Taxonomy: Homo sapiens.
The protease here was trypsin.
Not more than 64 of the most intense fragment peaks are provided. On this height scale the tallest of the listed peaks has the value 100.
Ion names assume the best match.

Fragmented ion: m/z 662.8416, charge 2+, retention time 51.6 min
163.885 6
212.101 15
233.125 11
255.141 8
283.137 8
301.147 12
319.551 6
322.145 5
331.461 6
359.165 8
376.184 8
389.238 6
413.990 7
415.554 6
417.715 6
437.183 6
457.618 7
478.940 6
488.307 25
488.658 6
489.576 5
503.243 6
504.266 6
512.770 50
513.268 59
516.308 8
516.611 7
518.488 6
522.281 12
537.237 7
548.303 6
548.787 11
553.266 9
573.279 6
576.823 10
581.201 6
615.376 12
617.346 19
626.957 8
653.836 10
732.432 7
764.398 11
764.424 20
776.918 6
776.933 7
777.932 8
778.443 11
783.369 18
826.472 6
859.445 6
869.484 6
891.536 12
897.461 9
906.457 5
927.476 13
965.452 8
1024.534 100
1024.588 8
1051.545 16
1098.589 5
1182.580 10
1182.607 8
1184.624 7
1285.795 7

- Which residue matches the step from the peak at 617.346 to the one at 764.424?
  The distance between the peaks is 147.078, which fits the residue mass of phenylalanine (F), 147.068.

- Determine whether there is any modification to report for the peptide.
  Nope.

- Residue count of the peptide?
  Its length is 12 residues.

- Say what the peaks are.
  389.238 = y3; 488.307 = y4; 617.346 = y5; 764.424 = y6; 927.476 = y7; 1024.534 = y8; 512.770 = y8^2; 1182.607 = y10; 301.147 = b4; 504.266 = y8-NH3^2; 212.101 = b3-H2O; 283.137 = b4-H2O; 653.836 = prec-H2O^2; 376.184 = int. FEV; 513.268 = y8^2+i

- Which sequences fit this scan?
  1. AASAPYFEVLEK 99%

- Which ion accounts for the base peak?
  m/z 1024.534 is identified as y8, representing the last 8 residues (PYFEVLEK), charge 1+.

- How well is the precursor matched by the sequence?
  The error is -1.8 ppm, given a calculated m/z of 662.8428.

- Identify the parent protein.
  Gamma-tubulin complex component 2 (TUBGCP2, Q9BSJ2), residues 382 to 393.